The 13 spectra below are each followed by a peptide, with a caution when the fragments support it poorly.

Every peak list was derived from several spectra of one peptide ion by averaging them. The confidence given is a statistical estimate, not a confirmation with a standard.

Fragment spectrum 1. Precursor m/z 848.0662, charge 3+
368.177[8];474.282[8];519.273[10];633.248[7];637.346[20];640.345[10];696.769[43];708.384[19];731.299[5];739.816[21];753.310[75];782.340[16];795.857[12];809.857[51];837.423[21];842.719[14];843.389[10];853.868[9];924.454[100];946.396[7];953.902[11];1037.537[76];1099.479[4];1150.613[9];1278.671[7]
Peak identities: 474.282 = y4; 637.346 = y5 +Y; 708.384 = y6 +A; 837.423 = y7 +E; 924.454 = y8 +S; 1037.537 = y9 +I; 519.273 = y9(2+); 1150.613 = y10 +L; 1278.671 = y11 +Q; 368.177 = b3 +MVH; 782.340 = b7; 696.769 = b12(2+); 753.310 = b13(2+) +L; 809.857 = b14(2+) +I
First choice: MVHN(+0.98)GIEYGDM(+15.99)QLISEAYDVLK
Reliability: 90%
Modified residues: deamidation on N4 and oxidation on M11

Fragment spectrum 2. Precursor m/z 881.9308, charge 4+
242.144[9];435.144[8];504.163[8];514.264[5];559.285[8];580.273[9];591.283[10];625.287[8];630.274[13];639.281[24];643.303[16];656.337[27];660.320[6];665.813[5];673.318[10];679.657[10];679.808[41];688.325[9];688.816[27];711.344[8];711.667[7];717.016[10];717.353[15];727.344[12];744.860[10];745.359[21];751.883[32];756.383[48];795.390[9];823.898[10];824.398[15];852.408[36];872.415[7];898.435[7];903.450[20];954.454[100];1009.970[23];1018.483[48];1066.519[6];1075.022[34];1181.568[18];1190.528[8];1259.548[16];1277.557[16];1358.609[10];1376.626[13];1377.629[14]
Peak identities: 559.285 = y6; 656.337 = y7 +P; 898.435 = y10 +GNA; 1181.568 = y12 +PW; 591.283 = y12(2+); 688.325 = y14(2+) +GH; 744.860 = y15(2+) +L; 795.390 = y16(2+) +T; 823.898 = y17(2+) +G; 852.408 = y18(2+) +G; 954.454 = y20(2+) +FG; 1018.483 = y21(2+) +Q; 1075.022 = y22(2+) +L; 717.016 = y22(3+); 514.264 = b5; 643.303 = b6 +E; 756.383 = b7 +I; 903.450 = b8 +F; 1190.528 = b11 +GDD; 1277.557 = b12 +S; 1376.626 = b13 +V; 824.398 = y9-NH3; 679.808 = y14-NH3(2+); 872.415 = y19-NH3(2+); 1009.970 = y21-NH3(2+); 1066.519 = y22-NH3(2+); 625.287 = b6-H2O; 1259.548 = b12-H2O; 1358.609 = b13-H2O; 242.144 = int. LQ; 435.144 = int. FGDD; 717.353 = y22(3+) isotope; 1377.629 = b13 isotope
First choice: MPALTEIFGDDSVLQFGGGTLGHPWGNAPGAAANR
Reliability: 95%
Modified residues: none

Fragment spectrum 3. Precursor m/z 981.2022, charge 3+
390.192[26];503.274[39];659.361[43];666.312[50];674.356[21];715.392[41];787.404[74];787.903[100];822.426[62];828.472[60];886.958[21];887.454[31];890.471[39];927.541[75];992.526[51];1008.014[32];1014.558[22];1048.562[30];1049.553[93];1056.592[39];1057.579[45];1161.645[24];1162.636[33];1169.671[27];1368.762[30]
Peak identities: 390.192 = y3 +N(+0.98)QK; 503.274 = y4 +L; 659.361 = y6 +GV; 822.426 = y7 +Y; 992.526 = y9 +GI; 1049.553 = y10 +G; 1162.636 = y11 +L; 674.356 = y13(2+) +NA; 787.404 = y15(2+) +PE; 886.958 = y17(2+) +QA; 1008.014 = y19(2+) +EI; 715.392 = b6; 828.472 = b7 +L; 927.541 = b8 +V; 1056.592 = b9 +E; 1169.671 = b10 +I; 1368.762 = b12 +QA; 1048.562 = y20-H2O(2+); 787.903 = y15(2+) isotope; 887.454 = y17(2+) isotope; 1057.579 = b9 isotope
First choice: LLEPVYLVEIQAPENALGGIYGVLN(+0.98)QK
Reliability: 70%
Next best: LLEPVYLVEIQAPENALGGIYGVLNQ(+0.98)K (confidence 30%)

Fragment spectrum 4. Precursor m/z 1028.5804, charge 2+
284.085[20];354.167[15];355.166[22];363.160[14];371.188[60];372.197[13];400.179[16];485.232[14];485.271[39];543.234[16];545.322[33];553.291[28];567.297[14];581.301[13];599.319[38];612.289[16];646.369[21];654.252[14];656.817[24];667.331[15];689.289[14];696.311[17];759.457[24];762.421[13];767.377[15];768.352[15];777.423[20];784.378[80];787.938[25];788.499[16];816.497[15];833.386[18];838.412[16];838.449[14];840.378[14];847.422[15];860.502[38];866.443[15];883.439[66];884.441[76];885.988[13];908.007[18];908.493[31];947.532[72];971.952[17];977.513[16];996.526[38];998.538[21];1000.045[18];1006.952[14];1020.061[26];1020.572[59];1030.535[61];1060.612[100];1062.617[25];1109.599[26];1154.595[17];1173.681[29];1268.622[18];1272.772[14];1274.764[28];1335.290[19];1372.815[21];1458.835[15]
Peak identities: 545.322 = y5; 646.369 = y6 +T; 759.457 = y7 +I; 860.502 = y8 +T; 947.532 = y9 +S; 1060.612 = y10 +I; 1173.681 = y11 +I; 1272.772 = y12 +V; 908.007 = y17(2+); 371.188 = b3 +LQE; 784.378 = b7; 883.439 = b8 +V; 996.526 = b9 +I; 1109.599 = b10 +I; 354.167 = b3-NH3; 581.301 = b5-H2O; 696.311 = b6-NH3; 1020.061 = prec-NH3(2+); 400.179 = int. N(+0.98)NAV; 372.197 = b3 isotope; 1020.572 = prec-NH3(2+) isotope
First choice: LQELN(+0.98)NAVIISTITGDLIK
Reliability: 55%
Next best: LQELNN(+0.98)AVIISTITGDLIK (confidence 45%)

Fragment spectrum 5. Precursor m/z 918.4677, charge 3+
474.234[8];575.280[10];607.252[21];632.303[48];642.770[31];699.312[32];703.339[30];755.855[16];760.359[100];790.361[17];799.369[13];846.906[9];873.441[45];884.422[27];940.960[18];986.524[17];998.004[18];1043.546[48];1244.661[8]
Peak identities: 474.234 = y4; 575.280 = y5 +T; 632.303 = y6 +G; 703.339 = y7 +A; 760.359 = y8 +G; 873.441 = y9 +I; 986.524 = y10 +L; 1043.546 = y11 +G; 607.252 = b12(2+); 642.770 = b13(2+) +A; 699.312 = b14(2+) +I; 755.855 = b15(2+) +I; 799.369 = b16(2+) +S; 884.422 = b18(2+) +LG; 940.960 = b19(2+) +L; 790.361 = b16-H2O(2+); 846.906 = b17-H2O(2+)
First choice: LSHDADADVSMAAIISLGLIGAGTNNAR
Reliability: 90%
Modified residues: none

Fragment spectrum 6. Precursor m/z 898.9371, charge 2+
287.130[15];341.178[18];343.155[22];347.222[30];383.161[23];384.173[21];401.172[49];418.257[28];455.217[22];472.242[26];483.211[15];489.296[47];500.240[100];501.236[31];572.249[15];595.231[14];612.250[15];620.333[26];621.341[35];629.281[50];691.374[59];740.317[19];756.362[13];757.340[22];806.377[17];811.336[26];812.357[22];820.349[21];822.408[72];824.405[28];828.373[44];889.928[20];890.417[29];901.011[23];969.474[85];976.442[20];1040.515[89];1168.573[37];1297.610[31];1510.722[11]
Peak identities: 347.222 = y3 +SIK; 418.257 = y4 +A; 489.296 = y5 +A; 620.333 = y6 +M; 691.374 = y7 +A; 822.408 = y8 +M; 969.474 = y9 +F; 1040.515 = y10 +A; 1168.573 = y11 +Q; 1297.610 = y12 +E; 1510.722 = y14 +NV; 806.377 = y15(2+) +T; 287.130 = b3 +NAT; 401.172 = b4 +N; 500.240 = b5 +V; 629.281 = b6 +E; 757.340 = b7 +Q; 828.373 = b8 +A; 383.161 = b4-H2O; 483.211 = b5-NH3; 612.250 = b6-NH3; 740.317 = b7-NH3; 811.336 = b8-NH3; 472.242 = a5; 889.928 = prec-H2O(2+); 890.417 = prec-NH3(2+); 343.155 = int. NVE; 501.236 = b5 isotope
First choice: NATNVEQAFMAMAASIK
Reliability: 99%
Modified residues: none

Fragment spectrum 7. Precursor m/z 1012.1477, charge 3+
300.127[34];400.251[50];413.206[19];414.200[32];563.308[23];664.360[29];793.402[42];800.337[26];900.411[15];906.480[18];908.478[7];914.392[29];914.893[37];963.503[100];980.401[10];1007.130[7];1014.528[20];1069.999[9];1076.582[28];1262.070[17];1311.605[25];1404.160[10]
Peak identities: 400.251 = y4; 563.308 = y5 +Y; 664.360 = y6 +T; 793.402 = y7 +E; 906.480 = y8 +L; 963.503 = y9 +G; 1076.582 = y10 +L; 1262.070 = y22(2+); 1311.605 = y23(2+) +V; 300.127 = b3 +NNA; 413.206 = b4 +I; 900.411 = b8; 800.337 = b14(2+); 914.392 = b16(2+) +ID; 914.893 = b16(2+) isotope
First choice: NNAIVC(+57.02)N(+0.98)IGHFDNEIDMLGLETYPGVK
Reliability: 70%
Next best: NNAIVC(+57.02)NIGHFDN(+0.98)EIDMLGLETYPGVK (confidence 30%)

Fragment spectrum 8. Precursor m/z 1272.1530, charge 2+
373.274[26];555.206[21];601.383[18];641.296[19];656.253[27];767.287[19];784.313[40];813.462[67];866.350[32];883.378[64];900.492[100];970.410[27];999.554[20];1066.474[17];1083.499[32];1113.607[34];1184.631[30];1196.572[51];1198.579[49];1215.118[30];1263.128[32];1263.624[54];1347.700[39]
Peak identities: 373.274 = y3 +LLK; 601.383 = y5 +DI; 813.462 = y7 +PD; 900.492 = y8 +S; 999.554 = y9 +V; 1113.607 = y10 +N; 1184.631 = y11 +A; 1347.700 = y12 +Y; 1215.118 = y22(2+); 555.206 = b5; 656.253 = b6 +T; 784.313 = b7 +Q; 883.378 = b8 +V; 970.410 = b9 +S; 1083.499 = b10 +L; 1196.572 = b11 +I; 767.287 = b7-NH3; 866.350 = b8-NH3; 1066.474 = b10-NH3; 1263.128 = prec-H2O(2+); 1263.624 = prec-NH3(2+)
First choice: NPNDNTQVSLIYANVSPDDILLK
Reliability: 99%
Modified residues: none

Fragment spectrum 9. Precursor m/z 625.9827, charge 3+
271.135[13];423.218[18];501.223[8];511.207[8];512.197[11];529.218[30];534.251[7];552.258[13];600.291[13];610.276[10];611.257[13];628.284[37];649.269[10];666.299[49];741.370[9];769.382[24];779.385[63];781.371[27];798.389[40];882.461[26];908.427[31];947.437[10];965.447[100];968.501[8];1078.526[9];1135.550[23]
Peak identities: 423.218 = y3 +FEK; 552.258 = y4 +E; 666.299 = y5 +N; 779.385 = y6 +L; 908.427 = y7 +E; 965.447 = y8 +G; 1078.526 = y9 +L; 1135.550 = y10 +G; 271.135 = b3 +NGV; 529.218 = b5 +EE; 628.284 = b6 +V; 741.370 = b7 +L; 798.389 = b8 +G; 968.501 = b10 +LG; 534.251 = y4-H2O; 649.269 = y5-NH3; 947.437 = y8-H2O; 511.207 = b5-H2O; 512.197 = b5-NH3; 610.276 = b6-H2O; 611.257 = b6-NH3; 781.371 = b8-NH3; 501.223 = a5; 600.291 = a6
First choice: NGVEEVLGLGELNEFEK
Reliability: 99%
Modified residues: none

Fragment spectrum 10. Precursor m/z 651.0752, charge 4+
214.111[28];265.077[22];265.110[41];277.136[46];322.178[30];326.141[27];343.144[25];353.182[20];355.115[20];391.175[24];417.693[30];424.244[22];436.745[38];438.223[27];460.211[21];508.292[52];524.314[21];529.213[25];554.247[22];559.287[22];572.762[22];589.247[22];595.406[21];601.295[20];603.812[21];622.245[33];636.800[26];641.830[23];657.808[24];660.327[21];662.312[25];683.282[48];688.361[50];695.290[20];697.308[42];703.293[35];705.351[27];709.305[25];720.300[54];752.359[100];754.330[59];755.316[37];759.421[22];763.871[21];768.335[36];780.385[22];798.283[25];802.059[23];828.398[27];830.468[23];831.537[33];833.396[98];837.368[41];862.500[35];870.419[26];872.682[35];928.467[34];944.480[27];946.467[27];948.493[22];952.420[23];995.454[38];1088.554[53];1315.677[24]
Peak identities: 720.300 = y7; 833.396 = y8 +L; 946.467 = y9 +I; 1088.554 = y11 +AA; 1315.677 = y13 +VQ; 554.247 = b5; 683.282 = b6 +E; 754.330 = b7 +A; 703.293 = y7-NH3; 928.467 = y9-H2O
First choice: NINPDEAVAYGAAVQAAILSGEGNEK
Reliability: 90%
Modified residues: none

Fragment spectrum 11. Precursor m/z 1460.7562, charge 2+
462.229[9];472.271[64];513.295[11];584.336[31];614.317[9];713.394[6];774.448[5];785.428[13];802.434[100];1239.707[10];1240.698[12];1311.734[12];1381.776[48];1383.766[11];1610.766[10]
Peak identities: 472.271 = y4; 1610.766 = y18; 513.295 = b6; 584.336 = b7 +A; 802.434 = b9 +FA; 1239.707 = b14; 1381.776 = b16 +AA; 713.394 = b8-H2O; 774.448 = a9; 1240.698 = b14 isotope
First choice: LGVTAAAFAPAAVVAAPGAGGGAAAEEEAPVEK
Reliability: 60%

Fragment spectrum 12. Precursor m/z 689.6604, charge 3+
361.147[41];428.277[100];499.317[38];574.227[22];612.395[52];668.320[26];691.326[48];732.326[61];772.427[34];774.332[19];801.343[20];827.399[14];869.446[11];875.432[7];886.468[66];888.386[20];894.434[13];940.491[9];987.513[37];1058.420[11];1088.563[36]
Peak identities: 428.277 = y4; 499.317 = y5 +A; 612.395 = y6 +L; 772.427 = y7 +C(+57.02); 886.468 = y8 +N; 987.513 = y9 +T; 1088.563 = y10 +T; 668.320 = y12(2+) +SC(+57.02); 361.147 = b3 +M(+15.99)NV; 732.326 = b7; 869.446 = y8-NH3; 894.434 = y17-H2O(2+); 801.343 = b8-H2O
First choice: M(+15.99)NVVSNASC(+57.02)TTNC(+57.02)LAPLAK
Reliability: 99%
Modified residues: oxidation on M1, carbamidomethylation on C9 and carbamidomethylation on C13

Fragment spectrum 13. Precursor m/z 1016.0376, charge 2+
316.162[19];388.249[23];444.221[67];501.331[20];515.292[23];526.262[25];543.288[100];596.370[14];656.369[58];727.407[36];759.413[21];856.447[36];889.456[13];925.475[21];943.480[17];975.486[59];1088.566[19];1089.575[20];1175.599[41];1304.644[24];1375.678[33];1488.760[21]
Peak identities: 388.249 = y4; 501.331 = y5 +I; 759.413 = y7 +EE; 975.486 = y9 +SE; 1088.566 = y10 +L; 1175.599 = y11 +S; 1304.644 = y12 +E; 1375.678 = y13 +A; 1488.760 = y14 +I; 316.162 = b3 +MAL; 444.221 = b4 +Q; 543.288 = b5 +V; 656.369 = b6 +I; 727.407 = b7 +A; 856.447 = b8 +E; 943.480 = b9 +S; 526.262 = b5-NH3; 925.475 = b9-H2O; 515.292 = a5; 1089.575 = y10 isotope
First choice: MALQVIAESLSEEEIAGLK
Reliability: 99%
Modified residues: none

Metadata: The sample originates from Zea mays. For these spectra the fragmentation method was CID.